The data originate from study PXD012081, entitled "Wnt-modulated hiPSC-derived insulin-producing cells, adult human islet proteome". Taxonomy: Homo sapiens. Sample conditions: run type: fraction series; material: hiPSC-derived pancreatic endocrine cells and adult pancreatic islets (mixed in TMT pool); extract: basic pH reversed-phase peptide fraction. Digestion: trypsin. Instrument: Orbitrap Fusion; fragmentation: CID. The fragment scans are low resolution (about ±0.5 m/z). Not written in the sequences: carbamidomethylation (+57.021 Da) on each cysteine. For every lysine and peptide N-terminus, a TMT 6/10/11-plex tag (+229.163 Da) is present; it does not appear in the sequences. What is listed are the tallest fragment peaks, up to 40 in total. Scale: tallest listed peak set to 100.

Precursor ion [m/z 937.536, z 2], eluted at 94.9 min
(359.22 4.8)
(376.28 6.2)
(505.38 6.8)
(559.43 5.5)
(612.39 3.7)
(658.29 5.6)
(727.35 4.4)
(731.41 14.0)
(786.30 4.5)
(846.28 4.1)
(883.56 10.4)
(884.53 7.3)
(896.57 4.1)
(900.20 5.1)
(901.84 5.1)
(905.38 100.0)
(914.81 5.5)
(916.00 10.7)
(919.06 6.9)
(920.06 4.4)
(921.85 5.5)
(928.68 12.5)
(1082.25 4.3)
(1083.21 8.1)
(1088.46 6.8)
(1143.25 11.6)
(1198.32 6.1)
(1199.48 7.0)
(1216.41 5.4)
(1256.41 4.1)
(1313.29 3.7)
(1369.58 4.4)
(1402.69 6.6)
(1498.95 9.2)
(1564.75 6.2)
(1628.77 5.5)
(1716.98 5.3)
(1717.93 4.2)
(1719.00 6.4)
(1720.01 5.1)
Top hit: ELSVQNQDLIEK
P(correct): 99%
Close rivals: none
Share of listed intensity explained: 38%
Bond coverage: 9 of 11
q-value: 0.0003
Source protein: Centrosomal protein of 85 kDa (CEP85, Q6P2H3)
Location: 634-645
Precursor neutral mass: 1873.057 Da
Fragment assignments:
ion	m/z
y1	376.28
y2	505.38
b3	559.43
b4	658.29
y4	731.41
b5	786.30
y5	846.28
b6-17	883.56
b6-17 iso1	884.53
precursor-18^2+	928.68
y7	1088.46
b8	1143.25
y8-17	1199.48
y8	1216.41
b9	1256.41
b10	1369.58
y10	1402.69
b11 or y11-17	1498.95